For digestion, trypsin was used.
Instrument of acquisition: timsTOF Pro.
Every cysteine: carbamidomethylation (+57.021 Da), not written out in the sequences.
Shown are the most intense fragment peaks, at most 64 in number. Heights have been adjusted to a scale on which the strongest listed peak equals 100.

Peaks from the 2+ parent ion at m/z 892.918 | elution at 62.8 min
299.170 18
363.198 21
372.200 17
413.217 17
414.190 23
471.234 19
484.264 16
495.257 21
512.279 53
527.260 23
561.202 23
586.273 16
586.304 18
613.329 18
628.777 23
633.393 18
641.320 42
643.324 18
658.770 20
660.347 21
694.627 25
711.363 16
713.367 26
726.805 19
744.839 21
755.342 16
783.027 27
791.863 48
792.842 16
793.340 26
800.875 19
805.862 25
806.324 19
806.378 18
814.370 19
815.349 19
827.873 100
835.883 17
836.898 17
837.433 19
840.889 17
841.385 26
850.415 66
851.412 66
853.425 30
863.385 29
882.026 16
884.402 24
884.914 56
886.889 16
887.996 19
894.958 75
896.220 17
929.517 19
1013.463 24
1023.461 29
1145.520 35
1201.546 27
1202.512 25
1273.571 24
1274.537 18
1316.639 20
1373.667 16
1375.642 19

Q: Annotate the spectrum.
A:
  299.170 b3
  413.217 b4
  471.234 y4
  495.257 b5-NH3
  512.279 b5
  613.329 a6
  641.320 b6
  713.367 y6
  755.342 b7-NH3
  791.863 b13^2
  850.415 y7
  851.412 y7 13C
  884.402 prec-NH3^2
  1201.546 b10
  1273.571 y10

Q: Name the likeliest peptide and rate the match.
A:
1. NALNVEMYHEIMHAL: confident

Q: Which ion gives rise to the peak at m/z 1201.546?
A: m/z 1201.546 is assigned as b10, that is, the first 10 residues (NALNVEMYHE), charge 1+.

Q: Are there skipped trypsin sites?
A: Missed sites: 0.